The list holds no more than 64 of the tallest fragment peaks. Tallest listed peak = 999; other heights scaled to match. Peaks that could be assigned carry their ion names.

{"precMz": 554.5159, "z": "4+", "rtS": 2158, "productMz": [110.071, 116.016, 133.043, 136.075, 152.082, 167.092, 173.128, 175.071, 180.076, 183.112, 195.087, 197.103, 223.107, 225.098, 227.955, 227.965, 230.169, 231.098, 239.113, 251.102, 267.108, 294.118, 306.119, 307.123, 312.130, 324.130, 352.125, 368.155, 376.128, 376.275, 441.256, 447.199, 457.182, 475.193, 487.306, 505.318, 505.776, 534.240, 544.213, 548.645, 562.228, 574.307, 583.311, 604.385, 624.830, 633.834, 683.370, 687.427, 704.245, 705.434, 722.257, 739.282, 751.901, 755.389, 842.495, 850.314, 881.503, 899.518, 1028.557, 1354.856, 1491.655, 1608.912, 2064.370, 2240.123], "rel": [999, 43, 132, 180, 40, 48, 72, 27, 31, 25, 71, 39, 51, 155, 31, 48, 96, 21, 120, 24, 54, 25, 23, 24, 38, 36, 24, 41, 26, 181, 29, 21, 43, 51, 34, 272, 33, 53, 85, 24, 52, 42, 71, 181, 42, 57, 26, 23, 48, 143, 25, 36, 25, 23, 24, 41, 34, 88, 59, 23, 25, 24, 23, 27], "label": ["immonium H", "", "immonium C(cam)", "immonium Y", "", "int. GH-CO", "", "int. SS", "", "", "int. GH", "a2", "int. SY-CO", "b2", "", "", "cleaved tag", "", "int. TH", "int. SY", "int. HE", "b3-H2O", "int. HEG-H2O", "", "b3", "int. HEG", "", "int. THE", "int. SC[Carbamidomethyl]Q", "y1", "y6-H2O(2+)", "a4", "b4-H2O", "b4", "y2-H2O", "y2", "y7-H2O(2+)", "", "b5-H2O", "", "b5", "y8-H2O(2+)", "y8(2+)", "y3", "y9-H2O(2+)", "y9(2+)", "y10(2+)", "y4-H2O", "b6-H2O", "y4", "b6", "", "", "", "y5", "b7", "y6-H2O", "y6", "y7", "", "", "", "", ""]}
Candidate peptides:
* HSSYSC[Carbamidomethyl]QVTHEGHTVEK[TMT6plex], 99%
PTMs: carbamidomethylation on C6 and a TMT 6/10/11-plex tag on K17; Molecular formula: C90[13C]4H144N27[15N]O32S; Precursor error: +0.8 ppm; Explained intensity: 86%; Backbone bonds with an ion: 15 of 16; Residues whose order the peaks leave open: H1-S2

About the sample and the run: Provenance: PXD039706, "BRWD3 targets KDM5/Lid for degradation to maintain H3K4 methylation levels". The biological source of the sample is Drosophila melanogaster. The sample: material: embryos; time: 18-24 h after egg laying; extract: anti-HA immunoprecipitation; mixed conditions: BRWD3-HA IP and Oregon-R control IP, 3 replicates each. Peptides were generated by digestion with trypsin. Acquired on Orbitrap Fusion with HCD.